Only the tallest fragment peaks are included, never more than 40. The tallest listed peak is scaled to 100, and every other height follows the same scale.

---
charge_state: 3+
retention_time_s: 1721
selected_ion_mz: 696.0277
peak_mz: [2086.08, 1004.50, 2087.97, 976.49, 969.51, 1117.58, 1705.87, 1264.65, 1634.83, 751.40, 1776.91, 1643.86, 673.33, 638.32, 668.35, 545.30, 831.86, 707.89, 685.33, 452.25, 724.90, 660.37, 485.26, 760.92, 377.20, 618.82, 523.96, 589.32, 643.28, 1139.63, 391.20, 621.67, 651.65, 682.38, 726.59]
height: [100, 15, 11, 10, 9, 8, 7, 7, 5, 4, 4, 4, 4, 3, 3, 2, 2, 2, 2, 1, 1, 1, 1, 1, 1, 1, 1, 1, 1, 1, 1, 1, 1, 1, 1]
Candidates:
1. [-18.0106]-ELYERPPHLFAIADAAYK (prob. 70%)
Observed mass: 2085.061 Da
Identified fragments: y4 452.25; y6 638.32; y7 751.40; y9 969.51; y9 2+ 485.26; b5 673.33; b8 1004.50; b9 1117.58; b10 1264.65; b11 2+ 668.35; b12 2+ 724.90; b14 1634.83; b15 1705.87; b16 1776.91; precursor 2086.08

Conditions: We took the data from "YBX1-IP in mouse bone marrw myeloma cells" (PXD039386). In terms of species, the sample is from Mus musculus. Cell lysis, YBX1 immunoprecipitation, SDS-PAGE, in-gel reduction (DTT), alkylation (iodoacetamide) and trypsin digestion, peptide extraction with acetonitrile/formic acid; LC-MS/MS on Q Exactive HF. Experimental condition: material: bone marrow myeloma cells; treatment: immunoprecipitation with anti-YBX1 antibody; extract: YBX1 immunoprecipitate, in-gel trypsin digest. Protein cleavage by trypsin. Spectra from Q Exactive HF, fragmentation method CID.